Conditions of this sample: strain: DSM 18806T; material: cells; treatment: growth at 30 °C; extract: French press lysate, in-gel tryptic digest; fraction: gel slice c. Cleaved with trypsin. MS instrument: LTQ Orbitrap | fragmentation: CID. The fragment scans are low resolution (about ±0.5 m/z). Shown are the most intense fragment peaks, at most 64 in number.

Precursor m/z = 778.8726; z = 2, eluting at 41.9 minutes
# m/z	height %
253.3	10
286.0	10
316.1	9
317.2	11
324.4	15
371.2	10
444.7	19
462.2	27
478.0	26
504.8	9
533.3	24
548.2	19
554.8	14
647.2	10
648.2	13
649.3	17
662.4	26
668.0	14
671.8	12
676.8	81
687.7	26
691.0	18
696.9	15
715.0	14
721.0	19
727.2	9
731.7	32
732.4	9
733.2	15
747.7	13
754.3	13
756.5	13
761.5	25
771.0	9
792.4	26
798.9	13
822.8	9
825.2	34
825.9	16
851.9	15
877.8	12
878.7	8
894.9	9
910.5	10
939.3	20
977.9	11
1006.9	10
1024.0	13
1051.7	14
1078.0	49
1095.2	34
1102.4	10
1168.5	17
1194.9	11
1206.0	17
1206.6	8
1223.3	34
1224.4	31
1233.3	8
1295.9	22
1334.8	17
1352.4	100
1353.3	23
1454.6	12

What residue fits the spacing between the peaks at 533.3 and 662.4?
Here the gap is 129.1, a match for glutamate (E) with its residue mass of 129.0.

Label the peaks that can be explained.
- y3+, 462.2
- y4+, 533.3
- y5+, 662.4
- y6+, 825.2
- y7+, 939.3
- b6+, 732.4
- b9+, 1095.2
- b10+, 1223.3
- b11+, 1352.4
- b11++, 676.8
- b10+ iso1, 1224.4
- b11+ iso1, 1353.3

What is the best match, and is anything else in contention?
{"LFEDLNYEAKEW": "99%"}

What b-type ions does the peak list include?
b6, b9, b10 and b11.

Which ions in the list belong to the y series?
y3, y4, y5, y6 and y7.